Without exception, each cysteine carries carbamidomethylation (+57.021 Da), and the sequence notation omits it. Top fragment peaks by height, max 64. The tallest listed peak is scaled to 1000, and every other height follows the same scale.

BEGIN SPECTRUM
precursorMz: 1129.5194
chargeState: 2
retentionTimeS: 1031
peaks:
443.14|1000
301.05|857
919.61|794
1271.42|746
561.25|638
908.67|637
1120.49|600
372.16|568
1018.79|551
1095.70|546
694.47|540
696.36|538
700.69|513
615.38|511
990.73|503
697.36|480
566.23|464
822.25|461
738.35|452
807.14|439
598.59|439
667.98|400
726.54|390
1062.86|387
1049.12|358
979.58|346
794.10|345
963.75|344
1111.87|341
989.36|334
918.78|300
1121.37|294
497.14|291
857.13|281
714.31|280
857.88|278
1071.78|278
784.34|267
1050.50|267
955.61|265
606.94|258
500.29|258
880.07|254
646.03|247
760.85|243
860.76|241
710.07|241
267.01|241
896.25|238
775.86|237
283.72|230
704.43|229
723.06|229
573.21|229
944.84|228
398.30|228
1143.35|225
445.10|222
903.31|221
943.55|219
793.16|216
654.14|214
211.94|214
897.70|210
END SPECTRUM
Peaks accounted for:
301.05,b3+
372.16,b4+
443.14,b5+
500.29,b6+
566.23,y5+
694.47,y6+
696.36,b8-H2O+
714.31,b8+
880.07,y16++
908.67,y17++
979.58,y19++
1120.49,prec-H2O++
1271.42,y11+
Top hit: DANAAGDVTATQTNAYKCSTAK, very strong
Calculated mass: 2257.0281 Da
Backbone bonds with an ion: 8 of 21
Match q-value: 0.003
Protein match: LAMP family protein lmp-1 (lmp-1, Q11117)
Neutral mass: 2257.024 Da
Order not shown by the fragments: D1-N3, D7-V8, T9-T11, Q12-Y16, C18-K22

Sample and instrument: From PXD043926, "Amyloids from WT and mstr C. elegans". The material is from Caenorhabditis elegans. Digestion protease: trypsin. MS instrument: Orbitrap Fusion Lumos | fragmentation: HCD. Expect fragment mass errors of up to 0.5 m/z.